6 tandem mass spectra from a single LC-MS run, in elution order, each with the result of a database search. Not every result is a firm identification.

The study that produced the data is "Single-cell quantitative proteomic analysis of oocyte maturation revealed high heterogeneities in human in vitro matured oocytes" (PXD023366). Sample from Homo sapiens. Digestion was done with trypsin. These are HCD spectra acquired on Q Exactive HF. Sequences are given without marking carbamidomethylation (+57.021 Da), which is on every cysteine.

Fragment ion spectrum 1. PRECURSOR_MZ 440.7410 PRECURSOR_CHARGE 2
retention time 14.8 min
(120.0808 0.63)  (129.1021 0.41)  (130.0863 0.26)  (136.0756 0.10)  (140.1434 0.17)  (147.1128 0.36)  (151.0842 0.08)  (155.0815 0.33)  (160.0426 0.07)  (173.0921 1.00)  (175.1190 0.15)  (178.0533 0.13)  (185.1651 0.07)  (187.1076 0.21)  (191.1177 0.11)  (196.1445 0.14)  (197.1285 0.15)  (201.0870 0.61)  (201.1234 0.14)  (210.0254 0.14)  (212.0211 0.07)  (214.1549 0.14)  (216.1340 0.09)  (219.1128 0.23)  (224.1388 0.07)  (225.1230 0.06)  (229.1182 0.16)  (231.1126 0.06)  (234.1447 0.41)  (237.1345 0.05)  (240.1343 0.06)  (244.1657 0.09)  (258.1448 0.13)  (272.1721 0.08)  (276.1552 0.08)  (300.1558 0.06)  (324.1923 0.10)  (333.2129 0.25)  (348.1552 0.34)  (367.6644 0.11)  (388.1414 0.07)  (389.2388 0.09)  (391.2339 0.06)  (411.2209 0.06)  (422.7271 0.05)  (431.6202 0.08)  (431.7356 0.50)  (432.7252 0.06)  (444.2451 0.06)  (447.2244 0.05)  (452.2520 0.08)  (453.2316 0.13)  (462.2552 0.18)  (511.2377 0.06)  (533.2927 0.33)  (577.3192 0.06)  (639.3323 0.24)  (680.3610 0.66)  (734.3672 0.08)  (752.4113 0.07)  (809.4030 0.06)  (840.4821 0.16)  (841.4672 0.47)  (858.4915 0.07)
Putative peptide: QLVEIEK with a sodium ion in place of a proton (+21.982 Da); the site is not settled
Confidence: strong
Also possible: nothing close
Neutral mass: 879.467 Da
Explained peaks: 147.1128 [y(1)+]; 276.1552 [y(2)+]; 389.2388 [y(3)+]; 639.3323 [y(5)+]; 752.4113 [y(6)+]; 734.3672 [b(6)+]; 129.1021 [y(1)-H2O+]; 130.0863 [y(1)-NH3+]; 258.1448 [y(2)-H2O+]; 224.1388 [b(2)-H2O+]; 225.1230 [b(2)-NH3+]; 324.1923 [b(3)-NH3+]; 214.1549 [a(2)+]; 431.7356 [p-H2O++]

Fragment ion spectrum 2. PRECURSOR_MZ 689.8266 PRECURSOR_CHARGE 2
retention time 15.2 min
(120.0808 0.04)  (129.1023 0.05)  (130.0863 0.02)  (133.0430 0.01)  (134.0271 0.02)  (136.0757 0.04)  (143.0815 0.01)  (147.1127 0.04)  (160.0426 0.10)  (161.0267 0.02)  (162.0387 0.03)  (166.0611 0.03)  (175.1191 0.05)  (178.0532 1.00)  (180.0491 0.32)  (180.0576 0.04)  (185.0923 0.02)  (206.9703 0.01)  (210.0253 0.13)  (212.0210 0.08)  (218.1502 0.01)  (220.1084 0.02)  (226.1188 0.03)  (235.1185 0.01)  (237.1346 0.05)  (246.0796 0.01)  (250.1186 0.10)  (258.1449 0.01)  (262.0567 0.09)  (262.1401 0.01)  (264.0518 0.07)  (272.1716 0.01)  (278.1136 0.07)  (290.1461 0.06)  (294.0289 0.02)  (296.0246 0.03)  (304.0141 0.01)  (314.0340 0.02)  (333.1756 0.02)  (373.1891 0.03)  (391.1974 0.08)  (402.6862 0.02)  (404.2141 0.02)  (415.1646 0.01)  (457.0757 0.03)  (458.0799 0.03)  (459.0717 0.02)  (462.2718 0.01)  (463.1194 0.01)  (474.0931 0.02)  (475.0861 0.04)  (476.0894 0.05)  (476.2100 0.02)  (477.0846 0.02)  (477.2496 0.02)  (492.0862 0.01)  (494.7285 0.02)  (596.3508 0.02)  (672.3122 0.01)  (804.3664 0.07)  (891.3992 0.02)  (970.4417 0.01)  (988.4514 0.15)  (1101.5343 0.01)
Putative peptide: NYLPSPCQSGQK
Confidence: strong
Also possible: nothing close
Bond coverage: 5 of 11
Neutral mass: 1377.639 Da
Specificity: one end was not made by the enzyme
Explained peaks: 147.1127 [y(1)+]; 804.3664 [y(7)+]; 402.6862 [y(7)++]; 891.3992 [y(8)+]; 988.4514 [y(9)+]; 494.7285 [y(9)++]; 1101.5343 [y(10)+]; 278.1136 [b(2)+]; 391.1974 [b(3)+]; 129.1023 [y(1)-H2O+]; 130.0863 [y(1)-NH3+]; 258.1449 [y(2)-NH3+]; 970.4417 [y(9)-H2O+]; 373.1891 [b(3)-H2O+]; 250.1186 [a(2)+]; 133.0430 [immonium C(cam)]; 136.0757 [immonium Y]

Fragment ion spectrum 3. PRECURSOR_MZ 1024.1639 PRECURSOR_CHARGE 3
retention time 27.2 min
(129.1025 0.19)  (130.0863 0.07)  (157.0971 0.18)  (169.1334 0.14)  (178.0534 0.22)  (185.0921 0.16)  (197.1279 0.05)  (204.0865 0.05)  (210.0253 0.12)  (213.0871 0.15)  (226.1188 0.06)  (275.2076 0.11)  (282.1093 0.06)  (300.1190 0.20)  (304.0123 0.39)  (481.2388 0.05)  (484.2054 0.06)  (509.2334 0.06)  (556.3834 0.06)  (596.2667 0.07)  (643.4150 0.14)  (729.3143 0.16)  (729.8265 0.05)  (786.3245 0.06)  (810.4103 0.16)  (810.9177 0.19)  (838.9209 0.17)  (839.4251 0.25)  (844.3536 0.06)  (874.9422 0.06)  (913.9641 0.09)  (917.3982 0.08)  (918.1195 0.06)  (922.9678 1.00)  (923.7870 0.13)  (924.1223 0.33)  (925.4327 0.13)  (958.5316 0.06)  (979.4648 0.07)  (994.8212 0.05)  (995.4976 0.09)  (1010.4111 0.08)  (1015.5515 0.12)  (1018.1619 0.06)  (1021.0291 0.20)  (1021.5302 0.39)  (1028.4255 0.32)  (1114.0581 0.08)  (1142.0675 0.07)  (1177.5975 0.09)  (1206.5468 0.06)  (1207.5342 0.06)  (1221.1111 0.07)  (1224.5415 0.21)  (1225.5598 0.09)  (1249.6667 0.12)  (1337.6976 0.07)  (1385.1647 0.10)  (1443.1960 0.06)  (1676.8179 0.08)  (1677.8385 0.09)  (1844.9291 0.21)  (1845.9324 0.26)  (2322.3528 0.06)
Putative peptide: SPDPSGSSAGGQPVPAGPGESPHGWESPALKK selected as M+2
Confidence: very strong
Also possible: nothing close
Bond coverage: 16 of 31
Neutral mass: 3069.470 Da (M+2 peak)
Explained peaks: 275.2076 [y(2)+]; 556.3834 [y(5)+]; 643.4150 [y(6)+]; 958.5316 [y(8)+]; 1015.5515 [y(9)+]; 1249.6667 [y(11)+]; 810.4103 [y(15)++]; 1676.8179 [y(16)+]; 838.9209 [y(16)++]; 1844.9291 [y(18)+]; 922.9678 [y(18)++]; 1021.0291 [y(20)++]; 1142.0675 [y(23)++]; 1177.5975 [y(24)++]; 1221.1111 [y(25)++]; 1385.1647 [y(29)++]; 923.7870 [y(29)+++]; 185.0921 [b(2)+]; 300.1190 [b(3)+]; 484.2054 [b(5)+]; 786.3245 [b(9)+]; 1028.4255 [b(12)+]; 1224.5415 [b(14)+]; 129.1025 [y(1)-H2O+]; 130.0863 [y(1)-NH3+]; 913.9641 [y(18)-H2O++]; 282.1093 [b(3)-H2O+]; 1010.4111 [b(12)-H2O+]; 1206.5468 [b(14)-H2O+]; 1207.5342 [b(14)-NH3+]; 157.0971 [a(2)+]; 169.1334 [internal PV-CO]; 197.1279 [internal PV]; 213.0871 [internal PD]; 226.1188 [internal QP]; 509.2334 [internal PAGPGE]; 810.9177 [y(15)++ isotope]; 839.4251 [y(16)++ isotope]; 924.1223 [y(29)+++ isotope]; 1021.5302 [y(20)++ isotope]; 1845.9324 [y(18)+ isotope]

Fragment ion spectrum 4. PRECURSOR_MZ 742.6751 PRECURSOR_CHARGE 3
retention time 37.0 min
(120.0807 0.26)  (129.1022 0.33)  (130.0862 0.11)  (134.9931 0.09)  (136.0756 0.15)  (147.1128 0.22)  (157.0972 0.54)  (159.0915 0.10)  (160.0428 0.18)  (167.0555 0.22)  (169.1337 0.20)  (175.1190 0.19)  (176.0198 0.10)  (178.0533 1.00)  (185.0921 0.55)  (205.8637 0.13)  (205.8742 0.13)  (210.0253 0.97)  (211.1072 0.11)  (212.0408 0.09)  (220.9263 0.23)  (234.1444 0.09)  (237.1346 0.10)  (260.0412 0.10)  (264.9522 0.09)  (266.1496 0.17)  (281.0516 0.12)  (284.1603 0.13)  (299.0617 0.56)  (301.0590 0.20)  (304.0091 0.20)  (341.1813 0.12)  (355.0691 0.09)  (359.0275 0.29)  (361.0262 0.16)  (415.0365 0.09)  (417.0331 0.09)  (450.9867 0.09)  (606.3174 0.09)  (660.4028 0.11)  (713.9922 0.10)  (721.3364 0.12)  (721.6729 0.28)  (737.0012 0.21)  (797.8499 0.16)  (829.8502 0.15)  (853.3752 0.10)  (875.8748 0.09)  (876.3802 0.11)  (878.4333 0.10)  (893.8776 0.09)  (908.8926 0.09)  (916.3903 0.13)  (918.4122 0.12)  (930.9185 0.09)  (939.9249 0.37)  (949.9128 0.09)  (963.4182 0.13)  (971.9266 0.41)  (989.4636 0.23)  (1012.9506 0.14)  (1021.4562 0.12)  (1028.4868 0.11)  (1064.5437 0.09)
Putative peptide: SPVGVQPILNEHTFCAGM(ox)SK with a potassium ion in place of a proton (+37.956 Da) (unlocalised)
Confidence: very weak
Also possible: nothing close
Neutral mass: 2225.003 Da
Explained peaks: 147.1128 [y(1)+]; 234.1444 [y(2)+]; 829.8502 [y(14)++]; 893.8776 [y(15)++]; 971.9266 [y(17)++]; 1021.4562 [y(18)++]; 185.0921 [b(2)+]; 284.1603 [b(3)+]; 341.1813 [b(4)+]; 129.1022 [y(1)-H2O+]; 130.0862 [y(1)-NH3+]; 939.9249 [y(17)-CH4SO++]; 963.4182 [y(17)-NH3++]; 989.4636 [y(18)-CH4SO++]; 1012.9506 [y(18)-NH3++]; 266.1496 [b(3)-H2O+]; 157.0972 [a(2)+]; 721.3364 [p-CH4SO+++]; 737.0012 [p-NH3+++]; 120.0807 [immonium F]; 721.6729 [p-CH4SO+++ isotope]

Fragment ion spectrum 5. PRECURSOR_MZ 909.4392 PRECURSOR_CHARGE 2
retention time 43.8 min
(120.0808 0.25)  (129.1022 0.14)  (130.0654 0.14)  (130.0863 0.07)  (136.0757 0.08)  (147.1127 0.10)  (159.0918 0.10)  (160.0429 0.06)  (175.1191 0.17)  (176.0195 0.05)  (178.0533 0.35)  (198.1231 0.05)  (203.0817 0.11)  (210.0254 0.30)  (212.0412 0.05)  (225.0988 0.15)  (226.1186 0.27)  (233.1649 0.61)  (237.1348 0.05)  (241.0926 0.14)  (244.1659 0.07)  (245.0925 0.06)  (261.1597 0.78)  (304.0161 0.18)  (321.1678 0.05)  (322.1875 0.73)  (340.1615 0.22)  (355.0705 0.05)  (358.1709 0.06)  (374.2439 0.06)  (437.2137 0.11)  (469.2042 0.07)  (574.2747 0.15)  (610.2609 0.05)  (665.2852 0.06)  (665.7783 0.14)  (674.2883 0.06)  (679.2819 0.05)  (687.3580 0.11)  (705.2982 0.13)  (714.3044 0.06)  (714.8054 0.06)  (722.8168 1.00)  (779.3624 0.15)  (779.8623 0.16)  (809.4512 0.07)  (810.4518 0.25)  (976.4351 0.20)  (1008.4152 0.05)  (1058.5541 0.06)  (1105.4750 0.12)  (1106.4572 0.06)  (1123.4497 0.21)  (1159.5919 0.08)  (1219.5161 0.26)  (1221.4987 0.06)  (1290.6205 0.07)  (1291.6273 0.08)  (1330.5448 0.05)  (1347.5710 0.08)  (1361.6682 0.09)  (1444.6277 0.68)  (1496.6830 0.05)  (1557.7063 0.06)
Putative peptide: FLLPQNECELHDFR
Confidence: very strong
Also possible: nothing close
Bond coverage: 11 of 13
Neutral mass: 1816.864 Da
Specificity: one end was not made by the enzyme
Explained peaks: 175.1191 [y(1)+]; 322.1875 [y(2)+]; 437.2137 [y(3)+]; 574.2747 [y(4)+]; 687.3580 [y(5)+]; 976.4351 [y(7)+]; 1105.4750 [y(8)+]; 1219.5161 [y(9)+]; 610.2609 [y(9)++]; 1347.5710 [y(10)+]; 674.2883 [y(10)++]; 1444.6277 [y(11)+]; 722.8168 [y(11)++]; 1557.7063 [y(12)+]; 779.3624 [y(12)++]; 261.1597 [b(2)+]; 374.2439 [b(3)+]; 1496.6830 [b(12)+]; 1330.5448 [y(10)-NH3+]; 665.2852 [y(10)-H2O++]; 665.7783 [y(10)-NH3++]; 714.3044 [y(11)-NH3++]; 233.1649 [a(2)+]; 198.1231 [internal PQ-CO]; 226.1186 [internal PQ]; 340.1615 [internal PQN]; 469.2042 [internal PQNE]; 120.0808 [immonium F]; 714.8054 [y(11)-NH3++ isotope]; 779.8623 [y(12)++ isotope]

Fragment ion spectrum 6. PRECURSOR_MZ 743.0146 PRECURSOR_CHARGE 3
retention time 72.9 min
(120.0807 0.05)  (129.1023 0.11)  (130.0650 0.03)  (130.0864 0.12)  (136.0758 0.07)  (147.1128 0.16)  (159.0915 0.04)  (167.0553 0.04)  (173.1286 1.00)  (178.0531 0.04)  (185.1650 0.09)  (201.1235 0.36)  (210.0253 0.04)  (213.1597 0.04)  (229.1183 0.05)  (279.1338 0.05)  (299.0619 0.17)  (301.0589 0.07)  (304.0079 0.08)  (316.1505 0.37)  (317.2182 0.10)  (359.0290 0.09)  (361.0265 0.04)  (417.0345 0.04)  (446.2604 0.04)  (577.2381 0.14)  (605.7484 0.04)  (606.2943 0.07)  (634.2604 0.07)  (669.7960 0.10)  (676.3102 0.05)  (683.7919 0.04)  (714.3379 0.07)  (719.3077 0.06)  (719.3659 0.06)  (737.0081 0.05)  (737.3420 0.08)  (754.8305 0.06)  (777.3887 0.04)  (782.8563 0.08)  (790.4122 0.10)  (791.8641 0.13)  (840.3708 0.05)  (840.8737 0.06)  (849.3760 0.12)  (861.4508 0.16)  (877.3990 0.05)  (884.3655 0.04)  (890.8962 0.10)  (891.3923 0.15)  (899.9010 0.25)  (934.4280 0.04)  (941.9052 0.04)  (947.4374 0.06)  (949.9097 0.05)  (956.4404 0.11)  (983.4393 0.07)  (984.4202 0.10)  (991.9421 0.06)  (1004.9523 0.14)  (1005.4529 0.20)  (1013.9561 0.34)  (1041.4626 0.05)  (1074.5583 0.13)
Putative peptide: SLDLTDNALGDGGVAALCEGLK with a calcium ion in place of two protons (+37.947 Da) (unlocalised)
Confidence: strong
Also possible: nothing close
Neutral mass: 2226.022 Da
Explained peaks: 147.1128 [y(1)+]; 317.2182 [y(3)+]; 446.2604 [y(4)+]; 606.2943 [y(5)+]; 790.4122 [y(7)+]; 861.4508 [y(8)+]; 1074.5583 [y(11)+]; 849.3760 [y(17)++]; 899.9010 [y(18)++]; 956.4404 [y(19)++]; 1013.9561 [y(20)++]; 676.3102 [y(20)+++]; 201.1235 [b(2)+]; 316.1505 [b(3)+]; 129.1023 [y(1)-H2O+]; 130.0864 [y(1)-NH3+]; 840.3708 [y(17)-H2O++]; 890.8962 [y(18)-H2O++]; 891.3923 [y(18)-NH3++]; 947.4374 [y(19)-H2O++]; 1004.9523 [y(20)-H2O++]; 173.1286 [a(2)+]; 737.0081 [p-H2O+++]; 737.3420 [p-NH3+++]; 229.1183 [internal LD]; 840.8737 [y(17)-H2O++ isotope]; 1005.4529 [y(20)-H2O++ isotope]